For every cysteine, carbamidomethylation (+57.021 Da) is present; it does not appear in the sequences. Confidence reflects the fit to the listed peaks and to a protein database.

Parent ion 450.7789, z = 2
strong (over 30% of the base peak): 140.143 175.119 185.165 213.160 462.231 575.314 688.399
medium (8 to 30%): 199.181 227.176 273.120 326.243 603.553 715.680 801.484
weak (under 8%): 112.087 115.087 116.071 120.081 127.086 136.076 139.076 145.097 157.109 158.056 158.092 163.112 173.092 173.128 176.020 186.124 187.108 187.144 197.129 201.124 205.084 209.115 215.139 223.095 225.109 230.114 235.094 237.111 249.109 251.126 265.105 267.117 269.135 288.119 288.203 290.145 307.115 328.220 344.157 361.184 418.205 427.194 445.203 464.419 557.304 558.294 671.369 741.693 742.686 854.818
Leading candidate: VLLITADR - near certain, 99%
Modifications: none; Monoisotopic mass: 899.5440 Da; Precursor error: -0.9 ppm; Backbone bonds with an ion: 7 of 7; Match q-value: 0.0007; Source protein: Large ribosomal subunit protein uL4 (rplD, Q31L08); Stretches of unproven order: none
Fragment annotation: 112.087 (imm R-NH3) | 145.097 (int(TA-CO)) | 157.109 (y(1)-H2O) | 158.092 (y(1)-NH3) | 173.092 (int(TA)) | 175.119 (y(1)) | 185.165 (a(2)) | 187.144 (int(IT-CO)) | 197.129 (int(IT-H2O)) | 199.181 (int(LL-CO)) | 213.160 (b(2)) | 215.139 (int(IT)) | 227.176 (int(LL)) | 273.120 (y(2)-NH3) | 288.119 (int(TAD)) | 290.145 (y(2)) | 326.243 (b(3)) | 328.220 (int(LIT)) | 344.157 (y(3)-NH3) | 361.184 (y(3)) | 445.203 (y(4)-NH3) | 462.231 (y(4)) | 557.304 (y(5)-H2O) | 558.294 (y(5)-NH3) | 575.314 (y(5)) | 671.369 (y(6)-NH3) | 688.399 (y(6)) | 801.484 (y(7))

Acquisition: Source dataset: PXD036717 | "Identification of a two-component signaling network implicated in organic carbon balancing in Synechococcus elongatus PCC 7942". Source organism: Synechococcus elongatus PCC 7942 = FACHB-805. Sample details: strain: PCC 7942; material: cells; genotype: sucrose export strain (CscB-SPS); extract: streptavidin-enriched biotinylated proteins; comparison: ManS-APEX2 bait versus parent strain without fusion. Proteins were proteolysed with trypsin. The mass spectrometer used for acquisition was Q Exactive. The software merged each recognised isotope cluster into one peak at charge 1.